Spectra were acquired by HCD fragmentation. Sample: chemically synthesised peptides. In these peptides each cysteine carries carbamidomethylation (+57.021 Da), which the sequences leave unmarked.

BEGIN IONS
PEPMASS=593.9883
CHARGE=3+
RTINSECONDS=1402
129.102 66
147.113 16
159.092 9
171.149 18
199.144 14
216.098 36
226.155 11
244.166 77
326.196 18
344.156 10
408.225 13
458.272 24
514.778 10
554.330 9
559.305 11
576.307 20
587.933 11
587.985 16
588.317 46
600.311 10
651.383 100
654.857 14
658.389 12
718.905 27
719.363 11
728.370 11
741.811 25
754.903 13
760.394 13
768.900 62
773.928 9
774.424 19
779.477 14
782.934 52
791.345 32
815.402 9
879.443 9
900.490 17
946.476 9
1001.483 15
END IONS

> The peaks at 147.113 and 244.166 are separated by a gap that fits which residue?
For a gap of 97.053, the match is proline (P), with residue mass 97.053.

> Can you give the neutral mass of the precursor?
1778.943 Da, found by subtracting 1.00728 from the m/z and multiplying the difference by 3.

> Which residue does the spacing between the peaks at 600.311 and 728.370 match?
Observed difference: 128.059. Matching residue: glutamine (Q). Residue mass: 128.059.

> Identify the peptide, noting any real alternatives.
#1 SQQKQQSWKPPNVPK (confidence 0.99)

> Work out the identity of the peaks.
651.383 y6 | 244.166 y2 | 129.102 y1-18 | 768.900 b13^2 | 782.934 y13^2 | 588.317 precursor-17^3 | 216.098 b2 | 718.905 y12^2 | 774.424 y13-17^2 | 326.196 y6^2 | 587.985 precursor-18^3 | 147.113 y1 | 1001.483 b8 | 654.857 y11^2 | 779.477 y7 | 408.225 int PPNV | 760.394 b13-17^2 | 719.363 b12^2 | 226.155 y2-18 | 728.370 b6 | 600.311 b5 | 344.156 b3 | 159.092 imm. W | 815.402 b7 | 554.330 y5 | 773.928 y13-18^2

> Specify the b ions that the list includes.
b2, b3, b5, b6, b7, b8, b12 and b13.